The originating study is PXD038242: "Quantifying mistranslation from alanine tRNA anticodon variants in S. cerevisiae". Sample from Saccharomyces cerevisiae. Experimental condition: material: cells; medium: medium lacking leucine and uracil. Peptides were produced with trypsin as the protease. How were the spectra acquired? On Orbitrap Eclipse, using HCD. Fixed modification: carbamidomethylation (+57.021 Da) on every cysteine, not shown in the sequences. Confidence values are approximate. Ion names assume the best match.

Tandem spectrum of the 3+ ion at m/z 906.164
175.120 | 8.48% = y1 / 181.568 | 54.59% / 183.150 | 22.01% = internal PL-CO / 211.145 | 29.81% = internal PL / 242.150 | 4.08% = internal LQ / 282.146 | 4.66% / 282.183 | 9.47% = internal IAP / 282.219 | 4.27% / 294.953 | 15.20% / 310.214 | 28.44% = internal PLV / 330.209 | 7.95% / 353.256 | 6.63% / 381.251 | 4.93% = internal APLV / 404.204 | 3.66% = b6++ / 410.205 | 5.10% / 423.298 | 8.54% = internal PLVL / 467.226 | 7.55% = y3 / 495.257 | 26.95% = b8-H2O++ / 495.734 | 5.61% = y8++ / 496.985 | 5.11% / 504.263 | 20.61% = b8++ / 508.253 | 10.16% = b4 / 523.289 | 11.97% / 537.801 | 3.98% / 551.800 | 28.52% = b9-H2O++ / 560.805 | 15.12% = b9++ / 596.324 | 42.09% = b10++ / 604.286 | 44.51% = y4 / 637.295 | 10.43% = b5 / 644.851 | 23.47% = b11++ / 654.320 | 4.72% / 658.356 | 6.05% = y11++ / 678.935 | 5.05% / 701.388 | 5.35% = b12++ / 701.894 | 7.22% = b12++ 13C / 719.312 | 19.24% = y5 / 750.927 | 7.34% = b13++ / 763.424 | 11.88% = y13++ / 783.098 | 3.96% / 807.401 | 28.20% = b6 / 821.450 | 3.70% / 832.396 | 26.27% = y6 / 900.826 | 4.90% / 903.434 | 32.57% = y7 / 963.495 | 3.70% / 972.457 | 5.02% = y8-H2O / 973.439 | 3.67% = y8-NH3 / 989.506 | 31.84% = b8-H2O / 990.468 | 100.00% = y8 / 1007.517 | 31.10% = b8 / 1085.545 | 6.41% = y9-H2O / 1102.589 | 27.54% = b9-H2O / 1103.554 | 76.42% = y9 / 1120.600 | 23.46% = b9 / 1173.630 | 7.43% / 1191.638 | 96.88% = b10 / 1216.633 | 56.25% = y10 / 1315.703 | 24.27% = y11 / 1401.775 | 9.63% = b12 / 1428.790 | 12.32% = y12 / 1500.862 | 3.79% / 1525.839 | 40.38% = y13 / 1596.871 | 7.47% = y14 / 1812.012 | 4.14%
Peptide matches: {"(ac)-SLQHEK(ac)VTIAPLVLLSALDHYER": "99%"}
Formula: C123H198N32O37; Organism: Saccharomyces cerevisiae